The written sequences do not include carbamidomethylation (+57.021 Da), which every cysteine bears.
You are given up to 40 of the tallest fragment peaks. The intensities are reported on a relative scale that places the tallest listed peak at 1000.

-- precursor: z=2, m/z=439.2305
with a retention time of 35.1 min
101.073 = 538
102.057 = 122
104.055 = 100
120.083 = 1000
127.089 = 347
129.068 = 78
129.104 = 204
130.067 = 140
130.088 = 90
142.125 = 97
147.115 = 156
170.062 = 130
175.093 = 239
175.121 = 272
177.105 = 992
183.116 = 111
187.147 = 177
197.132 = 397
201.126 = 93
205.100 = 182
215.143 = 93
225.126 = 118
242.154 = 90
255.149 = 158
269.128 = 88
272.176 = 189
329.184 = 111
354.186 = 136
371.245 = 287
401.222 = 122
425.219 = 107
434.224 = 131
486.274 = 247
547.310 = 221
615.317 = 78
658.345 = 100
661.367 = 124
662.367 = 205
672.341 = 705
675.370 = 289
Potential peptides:
1. AMQLMQR, 90%
Mods: none
Chemical formula: C35H64N12O10S2
Mass error: +17.6 ppm
Matched intensity: 15%
Bonds covered: 4 of 6
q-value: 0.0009
Protein match: CBS domain-containing protein (BTBSAS_10193, A0A1D2KCF5)
Organism: Brochothrix thermosphacta
Order not fixed by the main ion series: A1-M2, M5-Q6
Annotated peaks: 104.055 Imm-M | 175.093 a2 | 175.121 y1 | 434.224 y3 | 547.310 y4 | 658.345 y5-NH3 | 675.370 y5

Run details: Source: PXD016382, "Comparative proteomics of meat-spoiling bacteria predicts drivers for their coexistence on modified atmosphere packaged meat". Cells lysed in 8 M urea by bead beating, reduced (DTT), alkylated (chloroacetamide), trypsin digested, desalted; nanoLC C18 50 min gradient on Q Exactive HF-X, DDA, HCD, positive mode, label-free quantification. Conditions of this sample: material: bacterial cells; medium: meat simulation medium; time: exponential growth phase. The sample was digested using trypsin. The measurements used Q Exactive HF-X as the mass spectrometer and HCD for fragmentation.